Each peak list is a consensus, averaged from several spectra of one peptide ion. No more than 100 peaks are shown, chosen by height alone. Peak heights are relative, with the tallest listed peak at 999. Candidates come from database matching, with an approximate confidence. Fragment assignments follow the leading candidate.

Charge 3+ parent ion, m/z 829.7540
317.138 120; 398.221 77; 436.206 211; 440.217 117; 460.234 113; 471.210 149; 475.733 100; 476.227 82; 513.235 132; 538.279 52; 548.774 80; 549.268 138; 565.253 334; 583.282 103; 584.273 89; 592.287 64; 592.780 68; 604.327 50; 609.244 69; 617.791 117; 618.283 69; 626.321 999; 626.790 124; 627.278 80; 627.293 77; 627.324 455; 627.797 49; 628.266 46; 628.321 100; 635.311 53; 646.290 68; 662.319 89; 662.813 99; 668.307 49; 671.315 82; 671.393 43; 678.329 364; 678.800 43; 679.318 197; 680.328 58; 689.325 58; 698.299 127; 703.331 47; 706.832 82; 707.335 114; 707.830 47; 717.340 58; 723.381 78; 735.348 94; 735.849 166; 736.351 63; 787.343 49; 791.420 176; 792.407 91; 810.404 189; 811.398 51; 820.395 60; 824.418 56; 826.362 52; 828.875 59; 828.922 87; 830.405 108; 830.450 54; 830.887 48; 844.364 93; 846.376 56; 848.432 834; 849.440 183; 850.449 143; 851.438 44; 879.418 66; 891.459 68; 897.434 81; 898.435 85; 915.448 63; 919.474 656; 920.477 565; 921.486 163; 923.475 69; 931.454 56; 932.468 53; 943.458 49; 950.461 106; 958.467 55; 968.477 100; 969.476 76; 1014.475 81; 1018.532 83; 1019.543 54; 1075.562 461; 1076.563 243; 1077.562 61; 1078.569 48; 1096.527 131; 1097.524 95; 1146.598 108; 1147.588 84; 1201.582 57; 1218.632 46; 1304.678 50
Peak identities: 317.138 int. SSAA, 436.206 y4, 440.217 b8-H2O^2, 460.234 y9^2, 471.210 int. PSSAQ, 475.733 b9-H2O^2, 476.227 b9-H2O^2 isotope, 513.235 b4, 538.279 y11^2, 548.774 b10^2, 565.253 y5, 583.282 b11-H2O^2, 592.287 b11^2, 592.780 b11^2 isotope, 626.321 b5, 626.790 b12-H2O^2, 627.278 b12-NH3^2, 627.293 b12-H2O^2 isotope, 627.797 b12-H2O^2 2nd isotope, 662.319 b13-H2O^2, 662.813 b13-NH3^2, 671.315 b13^2, 678.329 y6, 706.832 b14^2, 707.335 b14^2 isotope, 707.830 b14^2 2nd isotope, 723.381 b6, 735.348 b15^2, 735.849 b15^2 isotope, 736.351 b15^2 2nd isotope, 791.420 y7, 792.407 b7-H2O, 810.404 b7, 811.398 b7 isotope, 820.395 b17^2, 848.432 y8, 849.440 y8 isotope, 850.449 y8 2nd isotope, 851.438 y8 3rd isotope, 879.418 b8-H2O, 897.434 b8, 898.435 b8 isotope, 919.474 y9, 920.477 y9 isotope, 921.486 y9 2nd isotope, 931.454 y20^2, 950.461 b9-H2O, 968.477 b9, 969.476 b9 isotope, 1018.532 y10, 1019.543 y10 isotope, 1075.562 y11, 1076.563 y11 isotope, 1077.562 y11 2nd isotope, 1078.569 y11 3rd isotope, 1096.527 b10, 1097.524 b10 isotope, 1146.598 y12, 1147.588 y12 isotope, 1304.678 y14
Proposed peptide: HDLFLPSSAQSSAAGVAGLIESSSR (0.99)
Chemical formula: C106H171N31O38
Calculated mass: 2486.2401 Da
Explained intensity: 75%
Bonds covered: 17 of 24
Order not shown by the fragments: H1-F4, S12-A13, S22-R25

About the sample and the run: Species of origin: Zea mays. Fragmentation = CID.